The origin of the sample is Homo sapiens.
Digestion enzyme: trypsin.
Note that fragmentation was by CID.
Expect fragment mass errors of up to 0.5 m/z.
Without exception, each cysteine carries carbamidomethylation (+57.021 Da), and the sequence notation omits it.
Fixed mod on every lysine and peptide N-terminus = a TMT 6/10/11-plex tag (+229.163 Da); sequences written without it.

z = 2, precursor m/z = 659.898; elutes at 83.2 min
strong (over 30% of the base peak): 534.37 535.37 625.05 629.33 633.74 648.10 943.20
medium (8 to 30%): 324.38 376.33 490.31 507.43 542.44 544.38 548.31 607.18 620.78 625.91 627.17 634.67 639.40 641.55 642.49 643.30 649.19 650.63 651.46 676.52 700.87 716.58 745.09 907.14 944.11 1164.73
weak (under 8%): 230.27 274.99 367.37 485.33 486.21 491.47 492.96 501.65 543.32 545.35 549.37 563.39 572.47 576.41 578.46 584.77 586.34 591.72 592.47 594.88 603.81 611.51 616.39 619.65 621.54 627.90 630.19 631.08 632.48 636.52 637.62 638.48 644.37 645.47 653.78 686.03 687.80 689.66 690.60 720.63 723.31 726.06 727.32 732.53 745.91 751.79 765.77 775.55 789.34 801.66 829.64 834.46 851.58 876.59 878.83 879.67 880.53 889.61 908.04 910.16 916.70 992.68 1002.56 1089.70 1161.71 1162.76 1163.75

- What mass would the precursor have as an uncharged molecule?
  From (m/z − 1.00728) × 2 we get 1317.781 Da.

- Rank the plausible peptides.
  {"SLNVWNK": 0.98}

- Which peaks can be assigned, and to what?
  m/z 376.33: y1
m/z 490.31: y2
m/z 491.47: y2 13C
m/z 544.38: b3
m/z 643.30: b4
m/z 676.52: y3
m/z 775.55: y4
m/z 889.61: y5
m/z 1002.56: y6

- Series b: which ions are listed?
  b3 and b4.

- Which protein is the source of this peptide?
  Mitochondrial protein C2orf69 (C2orf69, Q8N8R5), residues 206 to 212.